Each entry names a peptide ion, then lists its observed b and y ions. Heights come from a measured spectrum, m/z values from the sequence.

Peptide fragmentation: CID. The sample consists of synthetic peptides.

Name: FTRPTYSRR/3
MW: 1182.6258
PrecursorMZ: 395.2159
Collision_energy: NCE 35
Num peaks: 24
166.11 19 y2²⁺
175.12 615 y1
203.12 19 b3²⁺
209.63 77 y3²⁺
249.12 96 b2
251.64 38 b4²⁺
291.16 115 y4²⁺
302.17 58 b5²⁺
331.22 77 y2
341.69 96 y5²⁺
383.70 999 b6²⁺
405.22 115 b3
418.25 211 y3
427.21 58 b7²⁺
468.26 154 y7²⁺
502.28 500 b4
505.26 884 b8²⁺
518.79 403 y8²⁺
581.32 77 y4
603.32 192 b5
682.36 19 y5
766.39 58 b6
779.42 38 y6
853.42 38 b7

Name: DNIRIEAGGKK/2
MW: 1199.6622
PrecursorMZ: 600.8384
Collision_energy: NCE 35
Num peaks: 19
230.08 48 b2
275.21 48 y2
332.23 48 y3
389.25 32 y4
429.76 16 y8²⁺
460.29 242 y5
486.30 64 y9²⁺
499.26 113 b4
527.79 64 b10²⁺
543.32 999 y10²⁺
589.33 32 y6
612.35 64 b5
702.41 64 y7
741.39 435 b6
812.43 226 b7
858.52 32 y8
869.45 210 b8
926.47 548 b9
1054.56 838 b10

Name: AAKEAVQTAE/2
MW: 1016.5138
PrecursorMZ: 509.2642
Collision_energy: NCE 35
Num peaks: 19
148.06 90 y1
219.10 140 y2
271.18 70 b3
320.15 360 y3
349.70 10 b7²⁺
400.22 170 b4
435.74 789 b9²⁺
438.23 60 y8²⁺
448.20 849 y4
471.26 340 b5
473.75 40 y9²⁺
547.27 290 y5
570.32 999 b6
618.31 40 y6
698.38 619 b7
747.35 110 y7
799.43 290 b8
870.47 649 b9
875.45 90 y8

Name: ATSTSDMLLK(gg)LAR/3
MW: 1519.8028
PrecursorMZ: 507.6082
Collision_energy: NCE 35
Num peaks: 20
173.09 80 b2
175.12 30 y1
246.16 70 y2
301.19 40 y4²⁺
357.73 80 y5²⁺
359.24 80 y3
414.28 30 y6²⁺
479.80 60 y7²⁺
537.31 10 y8²⁺
563.23 10 b6
580.83 70 y9²⁺
581.79 30 b10²⁺
601.38 80 y4
631.35 80 y10²⁺
638.33 20 b11²⁺
673.85 10 b12²⁺
674.87 999 y11²⁺
714.46 40 y5
725.39 40 y12²⁺
807.36 10 b8